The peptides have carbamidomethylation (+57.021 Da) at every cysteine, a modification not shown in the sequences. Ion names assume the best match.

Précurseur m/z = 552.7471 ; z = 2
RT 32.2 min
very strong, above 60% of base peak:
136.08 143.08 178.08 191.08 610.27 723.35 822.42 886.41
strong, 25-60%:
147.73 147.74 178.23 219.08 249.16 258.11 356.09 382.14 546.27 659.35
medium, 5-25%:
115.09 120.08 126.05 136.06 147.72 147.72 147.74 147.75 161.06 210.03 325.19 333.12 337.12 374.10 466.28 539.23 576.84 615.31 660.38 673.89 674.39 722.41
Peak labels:
| m/z | ion |
|---|---|
| 539.23 | y4+ |
| 610.27 | y5+ |
| 723.35 | y6+ |
| 886.41 | y7+ |
| 219.08 | b2+ |
| 382.14 | b3+ |
| 546.27 | y5-CH4SO+ |
| 659.35 | y6-CH4SO+ |
| 822.42 | y7-CH4SO+ |
| 191.08 | a2+ |
| 333.12 | internal ANM[Oxidation] |
| 136.08 | imm Y |
Best candidate: SMYIANM[Oxidation]MK (confidence 50%); else SMYIANMM[Oxidation]K (confidence 50%)
Measured neutral mass: 1103.480 Da

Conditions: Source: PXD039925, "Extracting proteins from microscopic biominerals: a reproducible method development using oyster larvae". Sample: Magallana hongkongensis. Recorded for this sample: material: larval shell; time: larva. The protein sample was treated with trypsin for digestion. Run on Orbitrap Fusion Lumos, fragmented with HCD.